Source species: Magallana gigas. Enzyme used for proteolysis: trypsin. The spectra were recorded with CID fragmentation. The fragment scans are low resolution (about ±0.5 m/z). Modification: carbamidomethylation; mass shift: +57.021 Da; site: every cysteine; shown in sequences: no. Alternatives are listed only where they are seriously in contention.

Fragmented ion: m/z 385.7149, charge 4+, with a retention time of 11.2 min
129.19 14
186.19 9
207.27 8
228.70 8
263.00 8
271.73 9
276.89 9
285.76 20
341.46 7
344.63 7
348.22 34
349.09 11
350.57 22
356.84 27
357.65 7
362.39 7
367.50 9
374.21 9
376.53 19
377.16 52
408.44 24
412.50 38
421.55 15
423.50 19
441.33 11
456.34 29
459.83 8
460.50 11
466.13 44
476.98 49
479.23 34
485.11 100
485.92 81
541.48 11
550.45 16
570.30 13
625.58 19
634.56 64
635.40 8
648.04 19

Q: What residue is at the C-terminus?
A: Lysine, written K.

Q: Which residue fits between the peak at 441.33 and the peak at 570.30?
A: Taking the difference yields 128.97, in agreement with glutamate (E), residue mass 129.04.

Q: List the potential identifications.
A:
* SGKPAEEEQKPLVK | 0.99

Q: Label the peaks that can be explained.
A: y4 (456.34), y4^2+ (228.70), y7^2+ (421.55), y9^2+ (550.45), y9^3+ (367.50), y11^2+ (634.56), y12^3+ (466.13), y13^3+ (485.11), b5 (441.33), b6 (570.30), b6^2+ (285.76), b7^2+ (350.57), b10^3+ (362.39), b12^2+ (648.04), y1-H2O (129.19)